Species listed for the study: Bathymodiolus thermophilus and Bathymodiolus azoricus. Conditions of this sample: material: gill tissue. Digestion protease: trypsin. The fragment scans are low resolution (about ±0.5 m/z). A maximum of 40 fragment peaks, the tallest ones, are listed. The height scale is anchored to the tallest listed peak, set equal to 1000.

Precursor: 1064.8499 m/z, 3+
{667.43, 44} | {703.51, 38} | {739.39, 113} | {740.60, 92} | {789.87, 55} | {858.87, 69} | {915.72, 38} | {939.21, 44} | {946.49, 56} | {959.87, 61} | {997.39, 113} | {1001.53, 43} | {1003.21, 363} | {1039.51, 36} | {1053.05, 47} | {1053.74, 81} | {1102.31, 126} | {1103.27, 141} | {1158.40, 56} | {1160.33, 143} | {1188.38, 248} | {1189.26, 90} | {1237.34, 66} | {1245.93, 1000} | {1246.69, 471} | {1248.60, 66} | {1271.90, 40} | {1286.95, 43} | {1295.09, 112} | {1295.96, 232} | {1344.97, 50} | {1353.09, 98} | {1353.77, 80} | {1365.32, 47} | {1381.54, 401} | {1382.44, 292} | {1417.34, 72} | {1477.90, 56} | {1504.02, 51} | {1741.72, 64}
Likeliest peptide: SVSSAGDVN[Deamidated]GDGLDDLIVGAYQANLANKGDAGK [likely]; alternatively SVSSAGDVNGDGLDDLIVGAYQANLAN[Deamidated]KGDAGK [long shot]; alternatively SVSSAGDVNGDGLDDLIVGAYQAN[Deamidated]LANKGDAGK [long shot]
The peaks do not settle the modification site.
Assignments for the leading candidate:
1477.90	y15
739.39	y15++
959.87	y19++
1102.31	y22++ +GLD
1188.38	y24++ +GD
1245.93	y25++ +N[Deamidated]
1295.09	y26++ +V
1353.09	y27++ +D
1381.54	y28++ +G
1504.02	y31++ +SSA
1003.21	y31+++
703.51	b8
1103.27	b23++